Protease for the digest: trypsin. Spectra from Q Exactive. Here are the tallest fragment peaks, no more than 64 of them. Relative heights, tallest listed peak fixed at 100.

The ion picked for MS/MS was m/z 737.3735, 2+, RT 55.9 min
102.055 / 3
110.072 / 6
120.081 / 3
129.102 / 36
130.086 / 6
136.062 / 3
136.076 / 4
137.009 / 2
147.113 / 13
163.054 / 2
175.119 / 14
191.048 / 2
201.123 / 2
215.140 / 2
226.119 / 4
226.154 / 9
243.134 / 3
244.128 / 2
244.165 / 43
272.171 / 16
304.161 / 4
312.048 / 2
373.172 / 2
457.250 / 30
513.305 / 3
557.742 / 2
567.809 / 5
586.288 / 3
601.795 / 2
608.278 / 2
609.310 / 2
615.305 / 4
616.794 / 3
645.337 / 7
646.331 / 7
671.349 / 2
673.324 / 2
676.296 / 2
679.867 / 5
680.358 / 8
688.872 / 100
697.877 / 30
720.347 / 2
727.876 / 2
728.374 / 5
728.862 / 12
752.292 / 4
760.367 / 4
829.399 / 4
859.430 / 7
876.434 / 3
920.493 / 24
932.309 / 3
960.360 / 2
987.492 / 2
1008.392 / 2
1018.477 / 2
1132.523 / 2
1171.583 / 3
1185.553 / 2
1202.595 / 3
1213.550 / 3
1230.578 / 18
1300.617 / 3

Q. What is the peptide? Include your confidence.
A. KDENKVDGMNVPK 99%

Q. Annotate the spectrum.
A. 147.113 = y1, 244.165 = y2, 645.337 = y6, 760.367 = y7, 859.430 = y8, 673.324 = y12^2, 244.128 = b2, 373.172 = b3, 615.305 = b5, 829.399 = b7, 1230.578 = b11, 129.102 = y1-H2O, 130.086 = y1-NH3, 226.154 = y2-H2O, 226.119 = b2-H2O, 557.742 = b10-NH3^2, 1213.550 = b11-NH3, 728.374 = precursor-H2O^2, 728.862 = precursor-NH3^2, 102.055 = E immonium

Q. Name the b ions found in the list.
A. b2, b3, b5, b7 and b11.

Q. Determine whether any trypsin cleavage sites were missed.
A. The chain stayed uncut after K1 and K5, which makes 2.

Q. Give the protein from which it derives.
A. Eukaryotic translation initiation factor 4B (EIF4B, I0FPS4, Macaca mulatta), residues 526 to 538.

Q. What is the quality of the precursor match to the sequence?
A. The theoretical value, m/z 737.3719, yields a relative error of +2.1 ppm.